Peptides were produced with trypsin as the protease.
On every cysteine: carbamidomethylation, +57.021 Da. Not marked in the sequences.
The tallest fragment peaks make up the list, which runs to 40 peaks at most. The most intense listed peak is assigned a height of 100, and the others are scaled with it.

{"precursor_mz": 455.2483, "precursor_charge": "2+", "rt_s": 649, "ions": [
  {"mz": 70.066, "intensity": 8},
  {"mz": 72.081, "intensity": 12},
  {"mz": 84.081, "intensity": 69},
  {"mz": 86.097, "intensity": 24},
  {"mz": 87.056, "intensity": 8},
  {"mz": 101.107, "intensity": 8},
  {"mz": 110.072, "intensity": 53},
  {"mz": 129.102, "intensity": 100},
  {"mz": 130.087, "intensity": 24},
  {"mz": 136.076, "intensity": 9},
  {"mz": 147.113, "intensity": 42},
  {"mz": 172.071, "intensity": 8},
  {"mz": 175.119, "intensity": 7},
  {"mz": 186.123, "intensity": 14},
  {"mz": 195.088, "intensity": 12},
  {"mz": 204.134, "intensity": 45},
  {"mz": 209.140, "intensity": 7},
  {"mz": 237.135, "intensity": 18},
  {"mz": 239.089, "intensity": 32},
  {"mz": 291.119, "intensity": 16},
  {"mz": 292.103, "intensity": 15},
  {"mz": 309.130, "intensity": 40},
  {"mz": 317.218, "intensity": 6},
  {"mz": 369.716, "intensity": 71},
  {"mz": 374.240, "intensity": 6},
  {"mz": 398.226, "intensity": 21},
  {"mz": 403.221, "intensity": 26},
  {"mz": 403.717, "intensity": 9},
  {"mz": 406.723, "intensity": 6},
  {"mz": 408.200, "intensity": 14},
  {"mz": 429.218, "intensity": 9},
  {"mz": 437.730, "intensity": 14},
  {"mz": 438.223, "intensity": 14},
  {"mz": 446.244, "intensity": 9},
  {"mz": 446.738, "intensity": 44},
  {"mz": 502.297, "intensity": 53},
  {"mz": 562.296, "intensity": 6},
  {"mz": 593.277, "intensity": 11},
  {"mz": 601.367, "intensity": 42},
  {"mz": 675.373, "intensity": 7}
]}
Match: NGHVGAGLGK, probability 99%
Precursor error: -0.8 ppm | Bond coverage: 8 of 9 | Neutral mass: 908.482 Da | Order taken from the database: G5-A6
Annotated peaks: imm. V (72.081), imm. K-NH3 (84.081), imm. L/I (86.097), a1 (87.056), imm. K (101.107), imm. H (110.072), y1-H2O (129.102), y1-NH3 (130.087), y1 (147.113), b2 (172.071), y2-H2O (186.123), int(GH) (195.088), y2 (204.134), int(HV-CO) (209.140), int(HV) (237.135), b3-H2O (291.119), b3-NH3 (292.103), b3 (309.130), y3 (317.218), y8 2+ (369.716), y4 (374.240), y9 2+ (398.226), b4 (408.200), p-H2O 2+ (446.244), p-NH3 2+ (446.738), y6 (502.297), b7 (593.277), y7 (601.367)